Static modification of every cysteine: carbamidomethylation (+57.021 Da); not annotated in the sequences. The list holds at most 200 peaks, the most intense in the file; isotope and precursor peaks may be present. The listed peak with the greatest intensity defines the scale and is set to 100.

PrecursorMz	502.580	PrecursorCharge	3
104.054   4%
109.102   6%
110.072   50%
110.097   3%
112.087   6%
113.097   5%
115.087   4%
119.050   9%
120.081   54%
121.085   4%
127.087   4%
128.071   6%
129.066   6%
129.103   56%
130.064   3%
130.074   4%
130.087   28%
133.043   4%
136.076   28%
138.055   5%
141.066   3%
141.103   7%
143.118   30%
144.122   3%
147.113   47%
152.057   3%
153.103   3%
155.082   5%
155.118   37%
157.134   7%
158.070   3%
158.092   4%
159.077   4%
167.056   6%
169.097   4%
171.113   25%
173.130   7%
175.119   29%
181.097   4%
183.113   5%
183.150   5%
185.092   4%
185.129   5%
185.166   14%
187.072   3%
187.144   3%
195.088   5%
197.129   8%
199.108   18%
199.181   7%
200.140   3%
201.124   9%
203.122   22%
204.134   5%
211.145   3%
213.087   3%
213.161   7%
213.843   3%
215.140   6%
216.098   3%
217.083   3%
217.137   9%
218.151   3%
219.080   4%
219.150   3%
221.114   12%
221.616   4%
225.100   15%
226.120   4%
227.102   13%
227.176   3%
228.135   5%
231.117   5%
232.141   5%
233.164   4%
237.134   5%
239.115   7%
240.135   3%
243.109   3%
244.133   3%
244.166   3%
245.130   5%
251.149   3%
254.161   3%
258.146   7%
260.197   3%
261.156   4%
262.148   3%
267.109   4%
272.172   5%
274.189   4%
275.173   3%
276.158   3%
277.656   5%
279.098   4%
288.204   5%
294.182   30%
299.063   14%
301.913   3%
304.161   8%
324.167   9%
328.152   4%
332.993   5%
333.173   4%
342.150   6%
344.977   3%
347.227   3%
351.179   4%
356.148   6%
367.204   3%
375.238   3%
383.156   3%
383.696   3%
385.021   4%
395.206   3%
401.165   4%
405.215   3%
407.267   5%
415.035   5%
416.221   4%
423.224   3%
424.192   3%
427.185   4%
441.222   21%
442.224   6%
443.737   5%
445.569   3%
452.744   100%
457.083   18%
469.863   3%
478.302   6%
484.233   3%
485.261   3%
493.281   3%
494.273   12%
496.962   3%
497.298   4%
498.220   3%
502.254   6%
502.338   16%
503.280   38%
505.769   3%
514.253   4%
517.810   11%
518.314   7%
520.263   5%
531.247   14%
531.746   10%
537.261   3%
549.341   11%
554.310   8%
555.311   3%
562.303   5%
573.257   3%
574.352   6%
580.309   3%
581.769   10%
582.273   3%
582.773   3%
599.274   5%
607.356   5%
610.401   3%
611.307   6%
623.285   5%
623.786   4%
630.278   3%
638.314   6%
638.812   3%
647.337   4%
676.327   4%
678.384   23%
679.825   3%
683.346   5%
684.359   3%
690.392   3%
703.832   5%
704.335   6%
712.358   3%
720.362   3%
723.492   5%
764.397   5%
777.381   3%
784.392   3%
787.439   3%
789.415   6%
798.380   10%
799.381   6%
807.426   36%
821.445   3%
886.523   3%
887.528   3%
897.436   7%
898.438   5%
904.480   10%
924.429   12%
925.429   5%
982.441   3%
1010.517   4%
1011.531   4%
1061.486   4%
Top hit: VMITHCNLNEFK, probability 0.99
PTMs: only the fixed ones; Chemical formula: C65H104N18O19S2; Monoisotopic mass: 1504.7167 Da; Bonds covered: 9 of 11; Source protein: N-acetylgalactosaminyltransferase 7 (GALNT7, Q86SF2); Organism: Homo sapiens; Order taken from the database: N7-N9
Matched peaks: 104.054 imm M; 110.072 imm H; 120.081 imm F; 121.085 imm F M+1; 129.103 y1-H2O; 130.087 y1-NH3; 133.043 imm C(cam); 147.113 y1; 203.122 a2; 231.117 b2; 294.182 y2; 405.215 y3-H2O; 423.224 y3; 531.247 y8++; 531.746 y8++ M+1; 573.257 y9-NH3++; 581.769 y9++; 582.273 y9++ M+1; 582.773 y9++ M+2; 638.314 y10++; 638.812 y10++ M+1; 703.832 y11++; 704.335 y11++ M+1; 764.397 y6; 924.429 y7; 925.429 y7 M+1; 1061.486 y8
Looks chimeric with: GISHVIVDEIHER, 3+, precursor 501.94. Ions: 171.113 b2; 175.119 y1; 258.146 b3; 304.161 y2; 395.206 b4; 441.222 y3; 494.273 b5; 554.310 y4; 607.356 b6; 683.346 y5; 798.380 y6

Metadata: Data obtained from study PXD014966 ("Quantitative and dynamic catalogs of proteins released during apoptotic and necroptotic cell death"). Species of origin: Homo sapiens. Sample details: time: 3 h; method: label-free. The proteins were cleaved with trypsin. Note that fragmentation was by HCD.